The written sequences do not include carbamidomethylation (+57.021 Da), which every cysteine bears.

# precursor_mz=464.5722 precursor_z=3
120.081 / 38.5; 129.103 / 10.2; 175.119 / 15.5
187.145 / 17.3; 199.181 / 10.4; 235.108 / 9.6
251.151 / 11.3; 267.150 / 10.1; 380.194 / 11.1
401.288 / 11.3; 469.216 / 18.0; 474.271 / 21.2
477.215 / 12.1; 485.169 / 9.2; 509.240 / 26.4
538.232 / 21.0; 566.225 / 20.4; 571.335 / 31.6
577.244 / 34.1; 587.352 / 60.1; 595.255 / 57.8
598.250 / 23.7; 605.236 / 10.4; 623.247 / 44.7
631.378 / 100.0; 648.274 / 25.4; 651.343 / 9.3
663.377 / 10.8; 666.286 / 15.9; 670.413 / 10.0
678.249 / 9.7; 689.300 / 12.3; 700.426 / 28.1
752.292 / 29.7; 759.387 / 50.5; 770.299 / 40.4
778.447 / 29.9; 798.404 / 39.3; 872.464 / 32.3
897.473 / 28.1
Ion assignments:
509.240: y5
759.387: y7
380.194: y7²⁺
872.464: y8
129.103: y1-H2O
120.081: imm F
First choice: SGDFILHIGSMSK
Confidence in the match: 90%
Modifications: none
Formula: C61H98N16O19S
Calculated mass: 1390.6915 Da
Error: +2.4 ppm

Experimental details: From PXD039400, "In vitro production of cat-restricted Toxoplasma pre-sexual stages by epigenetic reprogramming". The study covers Homo sapiens and Toxoplasma gondii RH. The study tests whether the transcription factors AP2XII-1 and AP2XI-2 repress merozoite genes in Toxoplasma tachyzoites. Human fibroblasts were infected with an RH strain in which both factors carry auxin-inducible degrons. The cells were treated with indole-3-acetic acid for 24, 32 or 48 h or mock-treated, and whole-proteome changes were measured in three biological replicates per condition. Recorded for this sample: strain: RH AP2XII-1 mAID / AP2XI-2 mAID; material: infected human foreskin fibroblast cells; genotype: AP2XII-1 and AP2XI-2 conditional double knockdown (auxin-inducible degron); treatment: indole-3-acetic acid (AP2 depletion); time: 48 h; medium: DMEM with 10% fetal bovine serum. The proteins were cleaved with trypsin. Instrument | Q Exactive HF.